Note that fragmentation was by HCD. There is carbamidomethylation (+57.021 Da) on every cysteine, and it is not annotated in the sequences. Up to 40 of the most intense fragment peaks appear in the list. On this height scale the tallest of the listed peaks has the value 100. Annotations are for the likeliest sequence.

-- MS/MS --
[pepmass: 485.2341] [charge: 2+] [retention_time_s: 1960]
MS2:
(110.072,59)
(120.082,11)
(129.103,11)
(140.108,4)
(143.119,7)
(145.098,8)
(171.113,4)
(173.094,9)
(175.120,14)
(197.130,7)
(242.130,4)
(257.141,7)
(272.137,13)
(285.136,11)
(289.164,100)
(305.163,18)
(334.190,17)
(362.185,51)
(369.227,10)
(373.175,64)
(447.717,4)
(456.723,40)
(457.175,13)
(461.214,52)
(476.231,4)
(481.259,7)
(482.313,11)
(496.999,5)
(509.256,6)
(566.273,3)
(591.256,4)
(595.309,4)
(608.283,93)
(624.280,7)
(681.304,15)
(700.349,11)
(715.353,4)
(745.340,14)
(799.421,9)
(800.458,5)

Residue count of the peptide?
The peptide is 8 residues long.

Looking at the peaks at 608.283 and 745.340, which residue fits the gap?
The gap equals 137.057 and corresponds to histidine (H), which has a residue mass of 137.059.

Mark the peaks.
289.164 -> y2, 608.283 -> y5, 373.175 -> y6++, 110.072 -> Imm-H, 461.214 -> y4, 362.185 -> b3, 334.190 -> a3, 681.304 -> b6, 745.340 -> y6, 175.120 -> y1, 272.137 -> y2-NH3, 120.082 -> Imm-F, 285.136 -> int HF, 197.130 -> a2, 257.141 -> int HF-CO, 481.259 -> a4, 509.256 -> b4, 591.256 -> y5-NH3, 476.231 -> precursor-H2O++, 566.273 -> b5

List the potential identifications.
* (-17.03)-QIHFGDNR | 99%

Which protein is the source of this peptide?
tRNA wybutosine-synthesizing protein 2 homolog (TRMT12, Q53H54), residues 288 to 295.

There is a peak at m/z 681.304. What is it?
Peak at m/z 681.304, assigned b6: the first 6 residues (QIHFGD), charge 1+.

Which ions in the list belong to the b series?
b3, b4, b5 and b6.